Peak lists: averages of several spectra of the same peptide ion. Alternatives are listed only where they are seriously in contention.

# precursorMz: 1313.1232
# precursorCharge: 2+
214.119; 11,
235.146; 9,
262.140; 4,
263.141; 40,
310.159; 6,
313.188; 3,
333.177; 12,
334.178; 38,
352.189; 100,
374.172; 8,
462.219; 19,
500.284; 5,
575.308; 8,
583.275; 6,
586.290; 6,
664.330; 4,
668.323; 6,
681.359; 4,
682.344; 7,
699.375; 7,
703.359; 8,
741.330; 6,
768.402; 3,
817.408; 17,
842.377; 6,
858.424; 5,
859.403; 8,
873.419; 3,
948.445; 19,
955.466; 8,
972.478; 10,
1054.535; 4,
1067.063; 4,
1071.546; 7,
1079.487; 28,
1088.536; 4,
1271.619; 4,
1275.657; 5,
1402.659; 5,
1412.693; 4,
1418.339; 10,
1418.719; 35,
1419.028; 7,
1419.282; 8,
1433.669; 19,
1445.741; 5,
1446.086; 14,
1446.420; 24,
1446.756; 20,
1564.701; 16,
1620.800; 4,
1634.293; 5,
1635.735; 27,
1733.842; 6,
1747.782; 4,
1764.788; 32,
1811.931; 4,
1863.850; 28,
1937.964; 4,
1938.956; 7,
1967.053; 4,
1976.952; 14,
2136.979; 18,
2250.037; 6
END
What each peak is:
ion	m/z
y2 +DK	262.140
y3 +A	333.177
y4 +E	462.219
y5 +I	575.308
y6 +Q	703.359
y7 +N	817.408
y8 +M	948.445
y9 +M	1079.487
b2 +VN	214.119
b3 +V	313.188
b6 +GDT	586.290
b7 +L	699.375
b8 +C(cam)	859.403
b9 +I	972.478
b10 +V	1071.546
b12 +EA	1271.619
y14-H2O	1635.735
b4-H2O	352.189
b7-H2O	681.359
b7-NH3	682.344
b8-NH3	842.377
b9-NH3	955.466
b10-NH3	1054.535
Suggested sequence: VNVGDTLC(cam)IVEAM(ox)KMMNQIEADK
Chance of being right: 0.90
Next best: VNVGDTLC(cam)IVEAMKM(ox)MNQIEADK, probability 0.05
Mods: carbamidomethylation on C8 and oxidation on M13; Intensity explained: 42%; Order taken from the database: V1-N2, G4-T6, E11-A12, M13-K14, D22-K23

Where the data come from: The sample originates from Escherichia coli. Fragmentation type: HCD.